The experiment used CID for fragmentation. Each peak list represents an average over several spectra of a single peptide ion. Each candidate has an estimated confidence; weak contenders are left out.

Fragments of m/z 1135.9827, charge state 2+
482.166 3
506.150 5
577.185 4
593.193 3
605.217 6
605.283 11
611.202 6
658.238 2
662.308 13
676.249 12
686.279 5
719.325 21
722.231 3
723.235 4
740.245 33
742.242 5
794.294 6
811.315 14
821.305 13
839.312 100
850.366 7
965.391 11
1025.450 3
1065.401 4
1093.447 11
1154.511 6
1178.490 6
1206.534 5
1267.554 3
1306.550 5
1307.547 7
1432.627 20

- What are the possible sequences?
  YAC[Carbamidomethyl]SEEVPELQDMGGPVEGGF (very high, 99%)

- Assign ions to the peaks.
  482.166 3 b4
506.150 5 internal-C[Carbamidomethyl]SEE
577.185 4 none
593.193 3 b5-H2O
605.217 6 none
605.283 11 y6
611.202 6 b5
658.238 2 none
662.308 13 y7
676.249 12 none
686.279 5 none
719.325 21 y8
722.231 3 b6-H2O
723.235 4 none
740.245 33 b6
742.242 5 none
794.294 6 none
811.315 14 a7
821.305 13 b7-H2O
839.312 100 b7
850.366 7 y9
965.391 11 y10
1025.450 3 none
1065.401 4 b9
1093.447 11 y11
1154.511 6 none
1178.490 6 b10
1206.534 5 y12
1267.554 3 none
1306.550 5 b11
1307.547 7 b11 isotope
1432.627 20 y14

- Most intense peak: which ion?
  The ion b7 gives the peak at m/z 839.312; it corresponds to the first 7 residues (YACSEEV), charge 1+.

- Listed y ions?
  y6, y7, y8, y9, y10, y11, y12 and y14.